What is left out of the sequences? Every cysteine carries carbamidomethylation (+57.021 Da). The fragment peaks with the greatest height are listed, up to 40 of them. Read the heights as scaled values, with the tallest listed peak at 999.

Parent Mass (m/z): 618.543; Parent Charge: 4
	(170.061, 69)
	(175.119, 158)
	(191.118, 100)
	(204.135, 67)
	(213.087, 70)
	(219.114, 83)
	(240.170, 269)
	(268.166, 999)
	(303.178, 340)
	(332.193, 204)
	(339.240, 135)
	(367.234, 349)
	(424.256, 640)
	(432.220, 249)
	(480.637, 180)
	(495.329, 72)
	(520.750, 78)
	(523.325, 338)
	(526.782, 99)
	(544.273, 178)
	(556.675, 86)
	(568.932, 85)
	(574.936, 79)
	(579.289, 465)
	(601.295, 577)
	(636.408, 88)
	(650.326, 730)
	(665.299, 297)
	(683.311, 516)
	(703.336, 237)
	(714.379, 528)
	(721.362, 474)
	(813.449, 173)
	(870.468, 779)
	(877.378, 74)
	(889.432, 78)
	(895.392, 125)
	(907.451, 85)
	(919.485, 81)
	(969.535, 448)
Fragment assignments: y1 at 175.119; y2 at 303.178; y3 at 432.220; y4 at 579.289; y5 at 650.326; y6 at 721.362; y7 at 907.451; b6 at 683.311; b8 at 895.392; y7-H2O at 889.432; b6-H2O at 665.299; b8-H2O at 877.378
Top hit: EQGRPDPDHFKQEWAAFEQR
Certainty: 0.90
Modified residues: none
Calculated mass: 2470.1414 Da
Intensity explained: 34%
Bond coverage: 9 of 19
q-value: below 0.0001
Precursor neutral mass: 2470.143 Da

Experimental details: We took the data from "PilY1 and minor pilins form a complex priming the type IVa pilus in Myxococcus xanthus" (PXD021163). Species sampled: Myxococcus xanthus DK 1622. Sample conditions: strain: DK1622 derivative. Protease used: trypsin. Tandem mass spectra were obtained on Q Exactive.